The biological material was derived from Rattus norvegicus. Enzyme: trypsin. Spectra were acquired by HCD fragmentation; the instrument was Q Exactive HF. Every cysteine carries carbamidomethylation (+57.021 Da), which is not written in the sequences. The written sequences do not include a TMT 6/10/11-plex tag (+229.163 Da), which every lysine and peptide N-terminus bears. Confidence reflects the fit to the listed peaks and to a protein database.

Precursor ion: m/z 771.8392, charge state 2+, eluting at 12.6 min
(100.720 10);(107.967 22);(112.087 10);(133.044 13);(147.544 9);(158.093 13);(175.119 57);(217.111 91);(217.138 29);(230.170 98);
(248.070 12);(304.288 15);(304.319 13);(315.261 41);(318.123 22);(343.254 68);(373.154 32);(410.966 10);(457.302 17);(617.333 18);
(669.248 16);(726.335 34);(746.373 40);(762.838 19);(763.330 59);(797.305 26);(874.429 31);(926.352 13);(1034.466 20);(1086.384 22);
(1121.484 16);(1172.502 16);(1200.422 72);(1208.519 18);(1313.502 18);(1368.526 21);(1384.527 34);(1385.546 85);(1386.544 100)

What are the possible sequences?
* INCEQCSSCR	confident

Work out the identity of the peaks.
175.119 = y_1; 669.248 = y_5; 797.305 = y_6; 926.352 = y_7; 1086.384 = y_8; 1200.422 = y_9; 343.254 = b_1; 457.302 = b_2; 617.333 = b_3; 746.373 = b_4; 874.429 = b_5; 1034.466 = b_6; 1121.484 = b_7; 1208.519 = b_8; 158.093 = y_1-NH3; 318.123 = y_2-NH3; 315.261 = a_1; 762.838 = prec-H2O²⁺; 763.330 = prec-NH3²⁺; 248.070 = internal CS; 112.087 = R-NH3 immonium; 133.044 = C(cam) immonium; 230.170 = intact tag